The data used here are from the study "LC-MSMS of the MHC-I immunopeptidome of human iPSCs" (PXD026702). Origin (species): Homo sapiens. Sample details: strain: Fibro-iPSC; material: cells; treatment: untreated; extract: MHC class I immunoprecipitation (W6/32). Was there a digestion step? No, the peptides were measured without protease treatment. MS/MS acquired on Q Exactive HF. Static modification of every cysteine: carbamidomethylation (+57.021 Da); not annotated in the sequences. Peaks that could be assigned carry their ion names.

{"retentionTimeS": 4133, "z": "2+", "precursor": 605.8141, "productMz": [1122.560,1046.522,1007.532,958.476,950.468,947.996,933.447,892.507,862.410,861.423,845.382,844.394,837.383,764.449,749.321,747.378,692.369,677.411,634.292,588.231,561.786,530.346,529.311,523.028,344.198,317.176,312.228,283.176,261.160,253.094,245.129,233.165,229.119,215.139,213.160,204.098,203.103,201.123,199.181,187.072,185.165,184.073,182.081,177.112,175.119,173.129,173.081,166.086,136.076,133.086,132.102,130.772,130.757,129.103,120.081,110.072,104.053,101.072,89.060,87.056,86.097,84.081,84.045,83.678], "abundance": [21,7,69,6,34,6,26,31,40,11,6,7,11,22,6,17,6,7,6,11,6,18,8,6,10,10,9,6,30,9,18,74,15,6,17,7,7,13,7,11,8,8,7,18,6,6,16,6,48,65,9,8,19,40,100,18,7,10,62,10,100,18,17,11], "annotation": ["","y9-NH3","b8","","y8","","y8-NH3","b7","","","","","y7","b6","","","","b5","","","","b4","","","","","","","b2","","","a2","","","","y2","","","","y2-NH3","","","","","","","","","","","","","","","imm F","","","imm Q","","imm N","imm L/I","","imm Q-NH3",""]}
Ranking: {"FLLRFSQDNA": "99%"}
Modified residues: none | Chemical formula: C55H83N15O16 | Precursor error: -0.5 ppm | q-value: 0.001 | Species: Homo sapiens | Observed mass: 1209.614 Da